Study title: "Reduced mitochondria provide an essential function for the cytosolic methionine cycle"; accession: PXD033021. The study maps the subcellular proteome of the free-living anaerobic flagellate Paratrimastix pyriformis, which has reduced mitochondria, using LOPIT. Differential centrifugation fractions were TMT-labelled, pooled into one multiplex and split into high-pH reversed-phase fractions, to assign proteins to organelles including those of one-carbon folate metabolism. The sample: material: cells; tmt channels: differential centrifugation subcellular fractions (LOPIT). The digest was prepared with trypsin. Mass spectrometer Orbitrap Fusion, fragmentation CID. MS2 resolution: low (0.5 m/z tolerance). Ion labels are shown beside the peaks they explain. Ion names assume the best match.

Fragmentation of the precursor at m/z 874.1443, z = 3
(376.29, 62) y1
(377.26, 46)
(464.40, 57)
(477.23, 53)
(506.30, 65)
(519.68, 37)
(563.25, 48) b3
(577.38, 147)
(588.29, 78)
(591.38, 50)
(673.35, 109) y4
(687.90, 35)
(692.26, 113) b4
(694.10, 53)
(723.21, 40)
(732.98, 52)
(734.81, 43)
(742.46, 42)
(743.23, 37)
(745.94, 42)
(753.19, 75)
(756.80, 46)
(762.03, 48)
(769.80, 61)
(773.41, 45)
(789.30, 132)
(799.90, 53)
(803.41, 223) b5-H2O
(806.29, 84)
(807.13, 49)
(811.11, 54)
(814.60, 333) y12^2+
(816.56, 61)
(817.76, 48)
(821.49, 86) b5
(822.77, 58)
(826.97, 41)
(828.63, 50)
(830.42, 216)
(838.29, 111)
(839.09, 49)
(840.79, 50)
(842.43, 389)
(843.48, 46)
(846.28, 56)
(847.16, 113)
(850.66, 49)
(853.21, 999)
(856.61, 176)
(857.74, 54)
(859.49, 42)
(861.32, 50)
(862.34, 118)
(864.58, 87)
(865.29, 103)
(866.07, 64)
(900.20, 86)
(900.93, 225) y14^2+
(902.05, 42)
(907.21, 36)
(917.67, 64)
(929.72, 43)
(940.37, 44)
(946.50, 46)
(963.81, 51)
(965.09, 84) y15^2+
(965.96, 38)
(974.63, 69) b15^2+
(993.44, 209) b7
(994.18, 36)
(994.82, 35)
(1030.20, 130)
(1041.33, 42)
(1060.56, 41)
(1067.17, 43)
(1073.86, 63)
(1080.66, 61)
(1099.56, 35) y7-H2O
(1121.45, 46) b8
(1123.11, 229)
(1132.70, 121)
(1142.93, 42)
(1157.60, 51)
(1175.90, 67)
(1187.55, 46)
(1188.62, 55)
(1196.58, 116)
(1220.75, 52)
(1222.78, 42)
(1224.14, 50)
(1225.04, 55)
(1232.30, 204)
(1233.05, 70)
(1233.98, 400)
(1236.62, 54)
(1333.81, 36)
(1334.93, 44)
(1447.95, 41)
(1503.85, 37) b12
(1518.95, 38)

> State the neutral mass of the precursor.
Take the m/z, subtract 1.00728, multiply what remains by 3, and you get 2619.411 Da.

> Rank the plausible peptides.
1) (+229.16)-FSVEEGDQVIIGQC(+57.02)RPLSK(+229.16), near certain, 99%

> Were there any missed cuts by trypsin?
Missed sites: 0.